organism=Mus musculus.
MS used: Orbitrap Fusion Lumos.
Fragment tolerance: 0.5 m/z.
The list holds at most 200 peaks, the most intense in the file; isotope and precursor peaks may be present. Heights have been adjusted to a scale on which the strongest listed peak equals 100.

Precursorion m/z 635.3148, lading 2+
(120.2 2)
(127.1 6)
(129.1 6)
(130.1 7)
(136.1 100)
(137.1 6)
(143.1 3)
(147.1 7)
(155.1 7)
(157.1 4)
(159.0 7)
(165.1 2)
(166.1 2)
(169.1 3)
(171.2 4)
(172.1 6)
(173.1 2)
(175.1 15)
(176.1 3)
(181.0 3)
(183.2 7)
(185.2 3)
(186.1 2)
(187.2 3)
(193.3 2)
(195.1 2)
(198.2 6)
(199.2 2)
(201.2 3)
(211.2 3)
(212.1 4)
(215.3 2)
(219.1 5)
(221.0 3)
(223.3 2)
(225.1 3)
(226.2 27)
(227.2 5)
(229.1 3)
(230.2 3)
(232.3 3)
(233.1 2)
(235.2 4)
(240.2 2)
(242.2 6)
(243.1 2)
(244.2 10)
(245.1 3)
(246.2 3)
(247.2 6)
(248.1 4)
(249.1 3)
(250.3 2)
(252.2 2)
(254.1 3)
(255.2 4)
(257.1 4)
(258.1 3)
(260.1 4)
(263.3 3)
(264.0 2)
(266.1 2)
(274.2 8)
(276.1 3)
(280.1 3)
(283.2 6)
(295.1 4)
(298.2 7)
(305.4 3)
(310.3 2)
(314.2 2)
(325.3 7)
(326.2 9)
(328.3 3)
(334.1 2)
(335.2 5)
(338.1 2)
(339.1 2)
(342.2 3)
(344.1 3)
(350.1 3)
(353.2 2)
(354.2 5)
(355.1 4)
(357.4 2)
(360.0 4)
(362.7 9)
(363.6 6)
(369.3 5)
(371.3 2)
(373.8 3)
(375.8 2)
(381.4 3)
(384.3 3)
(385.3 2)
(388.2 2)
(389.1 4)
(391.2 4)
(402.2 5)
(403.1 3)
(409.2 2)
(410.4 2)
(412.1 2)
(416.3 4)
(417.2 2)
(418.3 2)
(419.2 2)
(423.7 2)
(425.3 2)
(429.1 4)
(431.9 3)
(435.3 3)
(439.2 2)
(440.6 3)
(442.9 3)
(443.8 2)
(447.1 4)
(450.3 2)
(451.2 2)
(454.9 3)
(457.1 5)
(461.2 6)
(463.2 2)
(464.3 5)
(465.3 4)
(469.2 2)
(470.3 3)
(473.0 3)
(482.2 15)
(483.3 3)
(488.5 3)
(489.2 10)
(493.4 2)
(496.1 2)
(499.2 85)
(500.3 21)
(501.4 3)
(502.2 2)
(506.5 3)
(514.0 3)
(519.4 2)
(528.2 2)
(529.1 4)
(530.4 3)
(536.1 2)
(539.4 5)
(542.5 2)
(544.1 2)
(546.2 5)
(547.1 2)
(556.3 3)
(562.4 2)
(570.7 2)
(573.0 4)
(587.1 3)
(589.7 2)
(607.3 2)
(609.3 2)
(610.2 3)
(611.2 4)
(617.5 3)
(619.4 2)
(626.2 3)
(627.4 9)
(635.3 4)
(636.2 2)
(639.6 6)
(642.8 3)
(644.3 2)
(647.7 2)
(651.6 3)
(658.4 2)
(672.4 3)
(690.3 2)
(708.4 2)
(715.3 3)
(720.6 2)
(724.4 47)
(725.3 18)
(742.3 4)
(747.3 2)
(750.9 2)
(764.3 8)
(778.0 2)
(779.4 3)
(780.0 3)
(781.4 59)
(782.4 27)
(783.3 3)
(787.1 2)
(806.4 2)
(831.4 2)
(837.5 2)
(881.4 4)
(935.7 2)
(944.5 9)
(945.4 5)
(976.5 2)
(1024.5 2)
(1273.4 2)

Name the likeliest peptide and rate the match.
[-17.0265]-QDVYGPQPQVR [0.99]

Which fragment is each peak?
136.1 (immonium Y); 175.1 (y1+); 274.2 (y2+); 298.2 (a3+); 326.2 (b3+); 362.7 (y6++); 482.2 (y4-NH3+); 483.3 (y4-NH3+ isotope); 489.2 (b4+); 499.2 (y4+); 500.3 (y4+ isotope); 528.2 (b5-H2O+); 546.2 (b5+); 547.1 (b5+ isotope); 627.4 (y5+); 724.4 (y6+); 725.3 (y6+ isotope); 781.4 (y7+); 782.4 (y7+ isotope); 944.5 (y8+); 945.4 (y8+ isotope)

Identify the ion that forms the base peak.
The ion immonium Y accounts for m/z 136.1: the immonium ion of tyrosine.

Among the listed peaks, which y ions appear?
y1, y2, y4, y5, y6, y7 and y8.